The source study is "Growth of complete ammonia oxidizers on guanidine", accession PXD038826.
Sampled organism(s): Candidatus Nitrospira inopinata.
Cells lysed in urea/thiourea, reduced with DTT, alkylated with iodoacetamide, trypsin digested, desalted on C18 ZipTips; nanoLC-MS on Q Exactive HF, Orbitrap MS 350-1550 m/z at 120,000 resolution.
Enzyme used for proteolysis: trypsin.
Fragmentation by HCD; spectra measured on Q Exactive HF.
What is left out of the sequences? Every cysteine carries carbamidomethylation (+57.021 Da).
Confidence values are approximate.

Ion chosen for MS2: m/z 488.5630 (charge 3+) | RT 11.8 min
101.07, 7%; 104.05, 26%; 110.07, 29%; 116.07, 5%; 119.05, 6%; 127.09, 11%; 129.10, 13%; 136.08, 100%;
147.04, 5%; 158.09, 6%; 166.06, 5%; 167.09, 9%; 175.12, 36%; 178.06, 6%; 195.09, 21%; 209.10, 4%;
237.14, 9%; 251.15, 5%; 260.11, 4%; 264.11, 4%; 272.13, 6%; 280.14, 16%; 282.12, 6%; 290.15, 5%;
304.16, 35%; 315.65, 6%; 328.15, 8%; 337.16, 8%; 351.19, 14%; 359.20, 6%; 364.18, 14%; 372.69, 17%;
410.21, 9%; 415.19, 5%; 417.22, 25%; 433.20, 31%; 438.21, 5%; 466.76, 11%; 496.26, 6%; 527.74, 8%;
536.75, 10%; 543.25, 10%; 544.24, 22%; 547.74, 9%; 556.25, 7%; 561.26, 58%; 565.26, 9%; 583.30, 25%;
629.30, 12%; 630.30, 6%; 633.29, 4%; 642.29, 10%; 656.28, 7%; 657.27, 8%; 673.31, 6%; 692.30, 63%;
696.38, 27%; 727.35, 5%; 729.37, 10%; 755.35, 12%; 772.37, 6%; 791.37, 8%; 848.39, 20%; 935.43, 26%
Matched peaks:
y1 +R: 175.12
y2 +E: 304.16
y3 +E: 433.20
y4 +Q: 561.26
y5 +M: 692.30
y6 +V: 791.37
y7 +G: 848.39
y8 +S: 935.43
y9 2+ +H: 536.75
y10 2+ +G: 565.26
y11 2+ +K: 629.30
b6: 673.31
b6 2+: 337.16
b7 +V: 772.37
y1-NH3: 158.09
y3-H2O: 415.19
y4-H2O: 543.25
y4-NH3: 544.24
y4-H2O 2+: 272.13
y9-H2O 2+: 527.74
y10-H2O 2+: 556.25
b6-NH3: 656.28
b6-H2O 2+: 328.15
b7-NH3: 755.35
GH-CO internal: 167.09
GH internal: 195.09
MQ internal: 260.11
GHS-H2O internal: 264.11
GHS internal: 282.12
KGHS internal: 410.21
Imm-Q: 101.07
Imm-M: 104.05
Imm-H: 110.07
Imm-Y: 136.08
Peptide: [+43.0058]-YKGHSGVMQEER
Certainty: 0.45
Other contenders: YK[+43.0058]GHSGVMQEER (0.40)
Protein match: Uncharacterized protein (NITINOP_2213, A0A0S4KRT9) | Protein's organism: Candidatus Nitrospira